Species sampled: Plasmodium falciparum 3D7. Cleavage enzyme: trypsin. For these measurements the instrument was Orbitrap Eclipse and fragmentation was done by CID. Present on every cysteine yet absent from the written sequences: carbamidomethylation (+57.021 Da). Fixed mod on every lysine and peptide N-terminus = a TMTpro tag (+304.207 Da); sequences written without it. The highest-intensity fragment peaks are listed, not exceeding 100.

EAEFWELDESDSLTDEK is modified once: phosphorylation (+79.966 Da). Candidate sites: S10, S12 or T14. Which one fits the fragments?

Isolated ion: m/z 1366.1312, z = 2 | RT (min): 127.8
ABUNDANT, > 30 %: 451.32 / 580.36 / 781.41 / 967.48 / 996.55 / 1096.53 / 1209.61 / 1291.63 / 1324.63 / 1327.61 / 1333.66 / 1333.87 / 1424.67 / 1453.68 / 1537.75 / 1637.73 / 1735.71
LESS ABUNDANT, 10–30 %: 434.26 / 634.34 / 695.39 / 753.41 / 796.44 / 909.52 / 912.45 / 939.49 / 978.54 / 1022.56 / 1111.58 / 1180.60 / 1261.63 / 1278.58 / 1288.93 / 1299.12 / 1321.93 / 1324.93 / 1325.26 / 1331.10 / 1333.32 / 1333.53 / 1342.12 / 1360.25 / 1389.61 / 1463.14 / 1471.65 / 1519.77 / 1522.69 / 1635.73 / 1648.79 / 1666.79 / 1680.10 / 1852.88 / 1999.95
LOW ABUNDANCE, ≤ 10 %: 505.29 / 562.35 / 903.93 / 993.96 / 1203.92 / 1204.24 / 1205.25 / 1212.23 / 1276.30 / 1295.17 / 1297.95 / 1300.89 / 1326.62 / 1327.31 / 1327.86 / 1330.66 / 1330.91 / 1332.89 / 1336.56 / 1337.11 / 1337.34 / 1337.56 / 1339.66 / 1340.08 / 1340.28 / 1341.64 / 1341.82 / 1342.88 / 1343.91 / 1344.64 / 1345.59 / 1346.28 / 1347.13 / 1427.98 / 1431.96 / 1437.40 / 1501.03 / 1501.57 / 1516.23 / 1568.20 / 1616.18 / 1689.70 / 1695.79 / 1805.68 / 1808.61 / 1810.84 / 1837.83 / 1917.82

The modified residue is S10: EAEFWELDES[Phospho]DSLTDEK. The fragment evidence, y6 at 996.55, y7 at 1111.58 and b11 at 1735.71, agrees with S10 but not with S12. Looking at y4 at 796.44, y6 at 996.55 and b11 at 1735.71, the match is with S10, not with T14.

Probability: 0.98
Fragment matches: 434.26 b1, 451.32 y1, 505.29 b2, 562.35 y2-H2O, 580.36 y2, 634.34 b3, 695.39 y3, 753.41 a4, 781.41 b4, 796.44 y4, 909.52 y5, 939.49 a5, 967.48 b5, 978.54 y6-H2O, 996.55 y6, 1096.53 b6, 1111.58 y7, 1180.60 y8-H3PO4, 1209.61 b7, 1278.58 y8, 1324.63 b8, 1389.61 y9-H2O, 1424.67 y10-H3PO4, 1453.68 b9, 1537.75 y11-H3PO4, 1635.73 y11, 1637.73 b11-H3PO4, 1666.79 y12-H3PO4, 1735.71 b11, 1852.88 y13-H3PO4, 1917.82 b13-H2O, 1999.95 y14-H3PO4